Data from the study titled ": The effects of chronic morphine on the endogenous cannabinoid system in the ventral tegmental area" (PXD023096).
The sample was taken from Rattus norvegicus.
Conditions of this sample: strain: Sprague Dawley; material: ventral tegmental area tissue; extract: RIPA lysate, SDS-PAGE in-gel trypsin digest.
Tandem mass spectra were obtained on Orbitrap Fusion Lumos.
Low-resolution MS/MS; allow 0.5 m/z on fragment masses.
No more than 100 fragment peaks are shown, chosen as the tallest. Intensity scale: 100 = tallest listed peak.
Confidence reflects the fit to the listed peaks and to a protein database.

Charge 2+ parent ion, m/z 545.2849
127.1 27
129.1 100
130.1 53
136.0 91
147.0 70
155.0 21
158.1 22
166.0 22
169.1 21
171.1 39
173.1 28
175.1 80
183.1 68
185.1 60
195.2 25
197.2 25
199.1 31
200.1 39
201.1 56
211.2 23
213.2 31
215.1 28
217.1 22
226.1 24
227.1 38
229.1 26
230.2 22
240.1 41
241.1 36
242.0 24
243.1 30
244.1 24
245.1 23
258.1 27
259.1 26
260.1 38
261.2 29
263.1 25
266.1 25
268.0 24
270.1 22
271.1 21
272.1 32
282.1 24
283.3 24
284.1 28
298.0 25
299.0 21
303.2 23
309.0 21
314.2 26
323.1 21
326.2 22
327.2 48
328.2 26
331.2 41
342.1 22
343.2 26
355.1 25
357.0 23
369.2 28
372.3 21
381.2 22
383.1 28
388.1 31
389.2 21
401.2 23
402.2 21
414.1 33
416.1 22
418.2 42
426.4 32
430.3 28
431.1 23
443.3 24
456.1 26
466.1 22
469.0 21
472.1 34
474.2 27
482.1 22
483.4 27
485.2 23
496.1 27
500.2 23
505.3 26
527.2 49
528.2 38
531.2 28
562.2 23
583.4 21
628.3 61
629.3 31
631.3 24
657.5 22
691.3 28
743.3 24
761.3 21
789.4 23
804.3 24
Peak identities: 147.0 -> y1, 260.1 -> y2, 331.2 -> y3, 418.2 -> y4, 628.3 -> y6, 743.3 -> y7, 200.1 -> b2, 243.1 -> y2-NH3, 314.2 -> y3-NH3, 401.2 -> y4-NH3, 183.1 -> b2-NH3, 629.3 -> y6 M+1
Assignment: AQM[+15.9949]DPLSALK
P(correct): 99%
Modified residues: oxidation on M3
Precursor mass error: +1.5 ppm
Bond coverage: 7 of 9
From protein: Muskelin (Mkln1, Q99PV3)
Organism: Rattus norvegicus
Residues whose order the peaks leave open: A1-Q2, P5-L6